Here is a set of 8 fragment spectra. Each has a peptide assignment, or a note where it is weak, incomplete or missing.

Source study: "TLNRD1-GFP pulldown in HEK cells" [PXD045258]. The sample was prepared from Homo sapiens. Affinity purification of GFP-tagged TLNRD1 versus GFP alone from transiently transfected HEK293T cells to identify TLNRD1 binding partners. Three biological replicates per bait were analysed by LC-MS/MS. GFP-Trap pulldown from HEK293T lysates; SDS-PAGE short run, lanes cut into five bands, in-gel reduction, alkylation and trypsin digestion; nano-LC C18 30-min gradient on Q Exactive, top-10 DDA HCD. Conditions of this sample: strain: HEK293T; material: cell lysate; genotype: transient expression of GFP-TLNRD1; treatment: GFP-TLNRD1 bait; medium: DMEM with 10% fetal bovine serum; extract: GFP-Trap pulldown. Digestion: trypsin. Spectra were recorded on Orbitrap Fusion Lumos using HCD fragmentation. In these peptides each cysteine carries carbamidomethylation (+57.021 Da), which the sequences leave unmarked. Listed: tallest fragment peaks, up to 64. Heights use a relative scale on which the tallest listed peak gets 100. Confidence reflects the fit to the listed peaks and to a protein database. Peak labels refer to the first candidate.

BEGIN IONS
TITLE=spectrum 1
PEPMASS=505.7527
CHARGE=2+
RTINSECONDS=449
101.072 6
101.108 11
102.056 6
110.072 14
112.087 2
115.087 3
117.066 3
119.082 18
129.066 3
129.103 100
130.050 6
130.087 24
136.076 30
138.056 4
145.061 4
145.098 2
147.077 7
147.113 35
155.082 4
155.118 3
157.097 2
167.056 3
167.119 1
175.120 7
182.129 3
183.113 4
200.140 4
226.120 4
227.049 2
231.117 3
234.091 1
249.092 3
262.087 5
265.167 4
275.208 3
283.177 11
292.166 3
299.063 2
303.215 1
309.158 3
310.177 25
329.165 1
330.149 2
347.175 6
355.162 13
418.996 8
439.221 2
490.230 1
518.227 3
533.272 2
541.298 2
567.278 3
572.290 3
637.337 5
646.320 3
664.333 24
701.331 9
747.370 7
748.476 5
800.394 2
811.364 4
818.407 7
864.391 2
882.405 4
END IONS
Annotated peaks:
ion	m/z
y1 +K	147.113
y2 +Y	310.177
y3 +E	439.221
y5 +GA	567.278
y6 +P	664.333
y7 +M[Oxidation]	811.364
y8 +A	882.405
b2 +KA	200.140
b3 +M[Oxidation]	347.175
b6 +PGA	572.290
b7 +E	701.331
b8 +Y	864.391
y1-H2O	129.103
y1-NH3	130.087
y2-H2O	292.166
y6-H2O	646.320
y7-CH4SO	747.370
y8-CH4SO	818.407
b2-H2O	182.129
b2-NH3	183.113
b3-CH4SO	283.177
b3-H2O	329.165
b3-NH3	330.149
b7-CH4SO	637.337
b8-CH4SO	800.394
a1	101.108
internal GA-CO	101.072
internal GA	129.066
internal PG	155.082
internal PGA	226.120
internal PGAE	355.162
internal PGAEY	518.227
Imm-E	102.056
Imm-Y	136.076
Putative IDs:
- KAM[Oxidation]PGAEYK | 0.99
Calculated monoisotopic mass: 1009.4903 Da
Bond coverage: 7 of 8
Protein: RRP12-like protein (RRP12, Q5JTH9)
Observed mass: 1009.491 Da
Stretches of unproven order: G5-A6

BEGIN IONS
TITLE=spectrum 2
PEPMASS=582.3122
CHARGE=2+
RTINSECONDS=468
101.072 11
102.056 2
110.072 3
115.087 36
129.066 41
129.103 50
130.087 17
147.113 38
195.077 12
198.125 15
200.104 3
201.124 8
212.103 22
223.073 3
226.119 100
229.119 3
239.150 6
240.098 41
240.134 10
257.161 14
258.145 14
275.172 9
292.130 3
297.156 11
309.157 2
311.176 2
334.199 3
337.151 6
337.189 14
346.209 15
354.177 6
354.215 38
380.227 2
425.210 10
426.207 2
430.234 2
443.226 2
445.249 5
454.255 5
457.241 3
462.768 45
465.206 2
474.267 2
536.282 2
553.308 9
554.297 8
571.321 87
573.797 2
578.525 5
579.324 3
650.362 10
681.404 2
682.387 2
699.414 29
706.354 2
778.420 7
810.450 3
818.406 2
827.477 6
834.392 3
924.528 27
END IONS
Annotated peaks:
ion	m/z
y1 +K	147.113
y2 +Q	275.172
y3 +A	346.209
y4 +Q	474.267
y5 +P	571.321
y6 +K	699.414
y7 +Q	827.477
y8 +P	924.528
y8^2	462.768
b2 +[Gln->pyro-Glu]-QQ	240.098
b3 +P	337.151
b4 +Q	465.206
b5^2 +K	297.156
y1-H2O	129.103
y1-NH3	130.087
y2-H2O	257.161
y2-NH3	258.145
y4-NH3	457.241
y5-NH3	554.297
y6-NH3	682.387
y7-NH3	810.450
y8-NH3^2	454.255
b2-NH3	223.073
a2	212.103
a3	309.157
parent-NH3^2	573.797
internal QP-CO	198.125
internal QA	200.104
internal QP	226.119
internal QPQ	354.177
internal PQK	354.215
internal PQKPQ	579.324
internal PQKPQA	650.362
Imm-Q	101.072
Putative IDs:
- [Gln->pyro-Glu]-QQPQKPQAQK | 0.99
Calculated monoisotopic mass: 1162.6095 Da
Bond coverage: 8 of 9
Protein: Protein RRP5 homolog (PDCD11, Q14690)
Observed mass: 1162.610 Da
Stretches of unproven order: Q1-Q2

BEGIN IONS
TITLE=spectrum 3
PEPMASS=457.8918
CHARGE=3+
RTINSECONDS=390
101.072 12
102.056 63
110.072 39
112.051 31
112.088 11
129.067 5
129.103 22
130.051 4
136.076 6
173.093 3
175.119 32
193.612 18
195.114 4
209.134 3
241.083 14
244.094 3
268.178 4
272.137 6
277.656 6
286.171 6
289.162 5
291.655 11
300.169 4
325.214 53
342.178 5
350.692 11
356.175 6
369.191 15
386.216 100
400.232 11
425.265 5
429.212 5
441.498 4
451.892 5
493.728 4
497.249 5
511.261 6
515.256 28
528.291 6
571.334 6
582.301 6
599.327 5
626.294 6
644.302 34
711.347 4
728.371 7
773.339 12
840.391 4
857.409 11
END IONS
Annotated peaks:
ion	m/z
y1 +R	175.119
y2 +N	289.162
y3 +P	386.216
y3^2	193.612
y4 +E	515.256
y5 +E	644.302
y6 +E	773.339
b3 +KRD	400.232
b4 +Q	528.291
b5 +A	599.327
b5^2	300.169
b6 +E	728.371
b7 +E	857.409
b7^2	429.212
b8^2 +E	493.728
y2-NH3	272.137
y3-NH3	369.191
y4-H2O	497.249
y5-H2O	626.294
b2-NH3	268.178
b4-NH3	511.261
b5-NH3	582.301
b5-NH3^2	291.655
b6-NH3	711.347
b6-NH3^2	356.175
b7-NH3	840.391
a5	571.334
parent-H2O^3	451.892
internal DQ	244.094
Imm-Q	101.072
Imm-E	102.056
Imm-R-NH3	112.088
Putative IDs:
- KRDQAEEEPNR | 0.99
Calculated monoisotopic mass: 1370.6539 Da
Bond coverage: 8 of 10
Protein: Mediator of DNA damage checkpoint protein 1 (MDC1, Q14676)
Observed mass: 1370.654 Da
Stretches of unproven order: K1-D3

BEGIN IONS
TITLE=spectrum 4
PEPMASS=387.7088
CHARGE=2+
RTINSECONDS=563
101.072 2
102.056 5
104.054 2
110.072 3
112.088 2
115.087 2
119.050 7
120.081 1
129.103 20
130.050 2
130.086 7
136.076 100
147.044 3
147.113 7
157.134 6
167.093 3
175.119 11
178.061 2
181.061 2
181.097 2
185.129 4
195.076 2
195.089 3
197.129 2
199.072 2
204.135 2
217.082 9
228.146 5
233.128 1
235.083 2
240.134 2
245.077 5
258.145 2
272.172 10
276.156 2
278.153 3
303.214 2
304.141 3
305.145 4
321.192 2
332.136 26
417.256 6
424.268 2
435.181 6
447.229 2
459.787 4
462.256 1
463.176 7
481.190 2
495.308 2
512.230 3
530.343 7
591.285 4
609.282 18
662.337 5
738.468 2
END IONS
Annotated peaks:
ion	m/z
y1 +K	147.113
y2 +G	204.135
y4 +RG	417.256
y5 +L	530.343
b2 +ED	245.077
y1-H2O	129.103
y1-NH3	130.086
a1	102.056
a2	217.082
Imm-R-NH3	112.088
Putative IDs:
- EDLRGGK | 0.90
Calculated monoisotopic mass: 773.4032 Da
Bond coverage: 4 of 6
Protein: Dual specificity testis-specific protein kinase 1 (TESK1, Q15569)
Observed mass: 773.403 Da
Stretches of unproven order: E1-D2, R4-G5

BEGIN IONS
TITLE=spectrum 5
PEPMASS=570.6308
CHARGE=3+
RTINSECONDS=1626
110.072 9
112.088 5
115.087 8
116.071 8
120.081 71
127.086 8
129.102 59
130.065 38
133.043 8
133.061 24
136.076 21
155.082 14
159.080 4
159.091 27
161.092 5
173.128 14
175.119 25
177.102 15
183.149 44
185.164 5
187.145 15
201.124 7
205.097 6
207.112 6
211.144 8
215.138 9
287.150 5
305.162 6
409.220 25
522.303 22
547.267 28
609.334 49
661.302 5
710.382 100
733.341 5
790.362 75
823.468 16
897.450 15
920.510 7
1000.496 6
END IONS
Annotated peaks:
ion	m/z
y1 +R	175.119
y3 +SF	409.220
y4 +I	522.303
y5 +S	609.334
y6 +T	710.382
y7 +I	823.468
b4	547.267
b5 +W	733.341
b6 +G	790.362
b8 +PI	1000.496
y2-NH3	305.162
b2-NH3	287.150
internal GP-CO	127.086
internal GP	155.082
internal SI-CO	173.128
internal PI-CO	183.149
internal IT-CO	187.145
internal SI	201.124
internal PI	211.144
internal IT	215.138
Imm-R-NH3	112.088
Imm-F	120.081
Imm-W	159.091
Putative IDs:
- FRQDWGPITSISFR | 0.99
Calculated monoisotopic mass: 1708.8685 Da
Bond coverage: 9 of 13
Protein: WD repeat-containing protein 36 (WDR36, Q8NI36)
Observed mass: 1708.871 Da
Stretches of unproven order: F1-D4, S12-F13

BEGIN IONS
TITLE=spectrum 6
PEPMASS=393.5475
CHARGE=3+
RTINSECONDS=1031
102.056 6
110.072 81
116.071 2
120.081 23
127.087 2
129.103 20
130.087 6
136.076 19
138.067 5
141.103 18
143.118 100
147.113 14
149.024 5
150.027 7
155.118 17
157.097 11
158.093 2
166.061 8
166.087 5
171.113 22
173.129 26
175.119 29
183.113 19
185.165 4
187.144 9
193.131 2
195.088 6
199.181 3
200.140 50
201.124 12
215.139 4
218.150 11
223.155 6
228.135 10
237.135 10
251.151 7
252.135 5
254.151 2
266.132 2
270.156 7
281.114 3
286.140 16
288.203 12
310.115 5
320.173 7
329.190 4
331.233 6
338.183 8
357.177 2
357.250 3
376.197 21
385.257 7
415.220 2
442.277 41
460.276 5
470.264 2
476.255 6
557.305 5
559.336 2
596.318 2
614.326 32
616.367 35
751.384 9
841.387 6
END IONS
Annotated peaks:
ion	m/z
y1 +R	175.119
y2 +L	288.203
y3 +P	385.257
y3^2	193.131
y4 +G	442.277
y5 +D	557.305
y6 +G	614.326
y7 +H	751.384
y7^2	376.197
y9^2 +SL	476.255
b2 +NI	228.135
y1-NH3	158.093
y6-H2O	596.318
a2	200.140
internal HGD	310.115
internal SLH-H2O	320.173
internal SLH	338.183
Imm-H	110.072
Putative IDs:
- NISLHGDGPLR | 0.99
Calculated monoisotopic mass: 1177.6204 Da
Bond coverage: 8 of 10
Protein: Proline-, glutamic acid- and leucine-rich protein 1 (PELP1, Q8IZL8)
Observed mass: 1177.621 Da
Stretches of unproven order: N1-I2, S3-L4

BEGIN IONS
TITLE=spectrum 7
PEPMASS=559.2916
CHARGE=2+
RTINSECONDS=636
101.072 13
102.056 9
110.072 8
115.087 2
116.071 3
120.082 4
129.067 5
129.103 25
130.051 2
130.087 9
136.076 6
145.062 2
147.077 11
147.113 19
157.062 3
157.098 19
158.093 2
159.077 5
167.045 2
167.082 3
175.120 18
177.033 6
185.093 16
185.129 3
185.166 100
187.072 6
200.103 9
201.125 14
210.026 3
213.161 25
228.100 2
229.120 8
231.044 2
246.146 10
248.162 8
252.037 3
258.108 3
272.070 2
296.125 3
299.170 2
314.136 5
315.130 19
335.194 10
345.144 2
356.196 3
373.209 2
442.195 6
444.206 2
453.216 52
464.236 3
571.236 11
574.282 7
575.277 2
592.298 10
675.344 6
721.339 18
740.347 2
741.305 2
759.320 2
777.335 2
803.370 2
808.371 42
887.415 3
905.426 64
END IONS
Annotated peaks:
ion	m/z
y1 +K	147.113
y2 +T	248.162
y3 +S	335.194
y4 +E	464.236
y5 +Q	592.298
y6 +E	721.339
y7 +S	808.371
y8 +P	905.426
y8^2	453.216
b2 +VL	213.161
y1-H2O	129.103
y1-NH3	130.087
y5-H2O	574.282
y8-H2O	887.415
y8-H2O^2	444.206
a2	185.166
internal PS-CO	157.098
internal PS-H2O	167.082
internal PS	185.093
internal EQ	258.108
internal PSE-H2O	296.125
internal PSE	314.136
internal SEQ	345.144
internal PSEQ	442.195
internal PSEQE	571.236
Imm-Q	101.072
Imm-E	102.056
Putative IDs:
- VLPSEQESTK | 0.99
Calculated monoisotopic mass: 1116.5663 Da
Bond coverage: 8 of 9
Protein: Remodeling and spacing factor 1 (RSF1, Q96T23)
Observed mass: 1116.569 Da
Stretches of unproven order: V1-L2

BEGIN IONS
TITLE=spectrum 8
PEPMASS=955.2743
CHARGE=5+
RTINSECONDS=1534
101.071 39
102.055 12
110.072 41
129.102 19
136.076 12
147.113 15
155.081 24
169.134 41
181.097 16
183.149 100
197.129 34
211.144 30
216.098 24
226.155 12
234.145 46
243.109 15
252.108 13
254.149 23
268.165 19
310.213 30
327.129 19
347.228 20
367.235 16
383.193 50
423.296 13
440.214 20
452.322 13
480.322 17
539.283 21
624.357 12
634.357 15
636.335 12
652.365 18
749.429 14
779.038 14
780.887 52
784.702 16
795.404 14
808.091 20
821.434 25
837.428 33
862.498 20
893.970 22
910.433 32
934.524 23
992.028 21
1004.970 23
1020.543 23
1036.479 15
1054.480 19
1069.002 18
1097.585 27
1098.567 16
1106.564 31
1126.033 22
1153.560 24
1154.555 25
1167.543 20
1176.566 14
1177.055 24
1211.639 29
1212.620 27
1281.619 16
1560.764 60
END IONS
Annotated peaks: no assignments
Putative IDs: unknown
Observed mass: 4771.335 Da